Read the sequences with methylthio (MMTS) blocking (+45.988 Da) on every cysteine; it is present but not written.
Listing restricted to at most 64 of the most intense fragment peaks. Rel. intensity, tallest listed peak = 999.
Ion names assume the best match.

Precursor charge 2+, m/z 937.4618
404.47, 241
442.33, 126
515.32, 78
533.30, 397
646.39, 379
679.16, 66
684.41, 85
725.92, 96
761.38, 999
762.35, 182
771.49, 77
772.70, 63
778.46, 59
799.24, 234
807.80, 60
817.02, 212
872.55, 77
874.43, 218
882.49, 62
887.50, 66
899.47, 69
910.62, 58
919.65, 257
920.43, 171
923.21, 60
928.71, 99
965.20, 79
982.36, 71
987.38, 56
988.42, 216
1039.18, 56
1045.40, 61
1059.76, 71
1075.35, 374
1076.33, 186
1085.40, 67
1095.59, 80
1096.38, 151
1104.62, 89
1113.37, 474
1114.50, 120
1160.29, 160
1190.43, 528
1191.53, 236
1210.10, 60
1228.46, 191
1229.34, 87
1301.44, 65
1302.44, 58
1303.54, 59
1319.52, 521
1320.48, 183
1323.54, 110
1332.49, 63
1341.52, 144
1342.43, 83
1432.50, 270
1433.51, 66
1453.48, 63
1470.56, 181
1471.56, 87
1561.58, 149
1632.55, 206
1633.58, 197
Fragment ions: 533.30 y4, 646.39 y5 +L, 761.38 y6 +D, 874.43 y7 +I, 988.42 y8 +N, 1075.35 y9 +S, 1190.43 y10 +D, 1319.52 y11 +E, 1432.50 y12 +L, 1561.58 y13 +E, 1632.55 y14 +A, 817.02 y14 2+, 442.33 b4, 684.41 b6 +LE, 799.24 b7 +D, 1113.37 b10 +SNI, 1228.46 b11 +D, 1341.52 b12 +L, 1470.56 b13 +E, 515.32 y4-H2O, 1301.44 y11-H2O, 807.80 y14-H2O 2+, 982.36 b9-H2O, 1095.59 b10-H2O, 1096.38 b10-NH3, 1323.54 b12-H2O, 1453.48 b13-NH3, 1085.40 a10, 762.35 y6 isotope, 1076.33 y9 isotope, 1114.50 b10 isotope, 1191.53 y10 isotope, 1229.34 b11 isotope, 1320.48 y11 isotope, 1342.43 b12 isotope, 1433.51 y12 isotope, 1471.56 b13 isotope, 1633.58 y14 isotope
Interpretation: IQAELEDSNIDLETQR
Conf.: confident, 99%
Competing matches: none close
Chemical formula: C77H128N22O32
Explained intensity: 78%
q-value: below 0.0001
Source protein: Myosin heavy chain, non-muscle (BEMITA_LOCUS4363, A0A9P0CAJ2)
Residues: 1424-1439
Observed mass: 1872.909 Da
Stretches of unproven order: I1-Q2, T14-R16

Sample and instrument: The sample comes from Bemisia tabaci. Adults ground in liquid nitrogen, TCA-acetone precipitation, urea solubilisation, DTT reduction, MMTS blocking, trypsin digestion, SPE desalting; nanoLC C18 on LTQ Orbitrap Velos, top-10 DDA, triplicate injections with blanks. Conditions of this sample: material: whole adult insects; medium: cotton seedlings. The protein sample was treated with trypsin for digestion. MS/MS acquired on LTQ Orbitrap Velos. Low-resolution MS/MS; allow 0.5 m/z on fragment masses.